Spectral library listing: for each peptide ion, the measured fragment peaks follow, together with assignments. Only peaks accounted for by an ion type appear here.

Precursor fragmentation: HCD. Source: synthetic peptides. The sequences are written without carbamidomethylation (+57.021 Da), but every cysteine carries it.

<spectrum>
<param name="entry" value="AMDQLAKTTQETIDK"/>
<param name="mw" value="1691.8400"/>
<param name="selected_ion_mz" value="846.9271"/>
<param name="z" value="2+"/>
<ms2>
<p mz="129.102" intensity="374" annotation="y_1-H2O"/>
<p mz="130.086" intensity="220" annotation="y_1-NH3"/>
<p mz="147.112" intensity="354" annotation="y_1"/>
<p mz="175.090" intensity="507" annotation="a_2"/>
<p mz="203.085" intensity="319" annotation="b_2"/>
<p mz="244.093" intensity="350" annotation="int. DQ"/>
<p mz="262.140" intensity="816" annotation="y_2"/>
<p mz="318.110" intensity="432" annotation="b_3"/>
<p mz="357.175" intensity="169" annotation="int. DQL"/>
<p mz="375.134" intensity="225" annotation="int. MDQ"/>
<p mz="375.223" intensity="199" annotation="y_3"/>
<p mz="428.216" intensity="153" annotation="int. DQLA"/>
<p mz="446.171" intensity="438" annotation="b_4"/>
<p mz="476.273" intensity="259" annotation="y_4"/>
<p mz="559.254" intensity="263" annotation="b_5"/>
<p mz="605.312" intensity="240" annotation="y_5"/>
<p mz="630.298" intensity="166" annotation="b_6"/>
<p mz="679.361" intensity="169" annotation="y_12-H2O^2"/>
<p mz="679.862" intensity="183" annotation="y_12-NH3^2"/>
<p mz="688.381" intensity="155" annotation="y_12^2"/>
<p mz="733.365" intensity="128" annotation="y_6"/>
<p mz="745.890" intensity="259" annotation="y_13^2"/>
<p mz="758.384" intensity="114" annotation="b_7"/>
<p mz="802.414" intensity="164" annotation="y_14-H2O^2"/>
<p mz="834.421" intensity="301" annotation="y_7"/>
<p mz="837.922" intensity="167" annotation="prec-H2O^2"/>
<p mz="859.438" intensity="139" annotation="b_8"/>
<p mz="917.452" intensity="226" annotation="y_8-H2O"/>
<p mz="935.462" intensity="661" annotation="y_8"/>
<p mz="960.483" intensity="171" annotation="b_9"/>
<p mz="1063.566" intensity="747" annotation="y_9"/>
<p mz="1116.581" intensity="132" annotation="y_10-H2O"/>
<p mz="1134.605" intensity="999" annotation="y_10"/>
<p mz="1217.570" intensity="153" annotation="b_11"/>
<p mz="1247.683" intensity="424" annotation="y_11"/>
<p mz="1318.640" intensity="125" annotation="b_12"/>
<p mz="1490.772" intensity="153" annotation="y_13"/>
</ms2>
</spectrum>
Confidence in the match: confident, 99%